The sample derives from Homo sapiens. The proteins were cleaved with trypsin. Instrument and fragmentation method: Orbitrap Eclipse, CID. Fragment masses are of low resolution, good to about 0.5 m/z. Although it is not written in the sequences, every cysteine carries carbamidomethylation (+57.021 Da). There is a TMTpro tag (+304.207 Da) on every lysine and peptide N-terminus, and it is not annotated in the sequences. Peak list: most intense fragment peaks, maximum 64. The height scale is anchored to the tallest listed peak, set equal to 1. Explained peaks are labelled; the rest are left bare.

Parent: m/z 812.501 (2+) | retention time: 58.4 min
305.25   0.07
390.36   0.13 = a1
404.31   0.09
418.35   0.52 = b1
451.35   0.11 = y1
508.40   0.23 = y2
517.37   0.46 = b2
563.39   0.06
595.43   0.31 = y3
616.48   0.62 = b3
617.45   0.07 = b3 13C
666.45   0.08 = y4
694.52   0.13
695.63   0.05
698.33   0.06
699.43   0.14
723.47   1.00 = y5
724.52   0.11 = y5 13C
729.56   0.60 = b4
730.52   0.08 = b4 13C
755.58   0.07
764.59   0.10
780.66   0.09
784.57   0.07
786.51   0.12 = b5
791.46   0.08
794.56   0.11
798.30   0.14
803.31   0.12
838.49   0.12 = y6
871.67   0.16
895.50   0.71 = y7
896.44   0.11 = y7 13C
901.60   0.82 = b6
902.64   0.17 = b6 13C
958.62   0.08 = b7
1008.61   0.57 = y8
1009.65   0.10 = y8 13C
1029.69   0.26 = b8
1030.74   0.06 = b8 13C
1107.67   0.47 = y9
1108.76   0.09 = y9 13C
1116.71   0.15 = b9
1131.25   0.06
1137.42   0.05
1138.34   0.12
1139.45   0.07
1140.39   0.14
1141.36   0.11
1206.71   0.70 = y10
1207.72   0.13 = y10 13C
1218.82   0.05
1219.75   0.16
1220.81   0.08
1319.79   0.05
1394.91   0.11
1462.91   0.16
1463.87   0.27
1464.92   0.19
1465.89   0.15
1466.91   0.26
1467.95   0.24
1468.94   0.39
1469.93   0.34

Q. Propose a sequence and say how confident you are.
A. IVVLGDGASGK, very high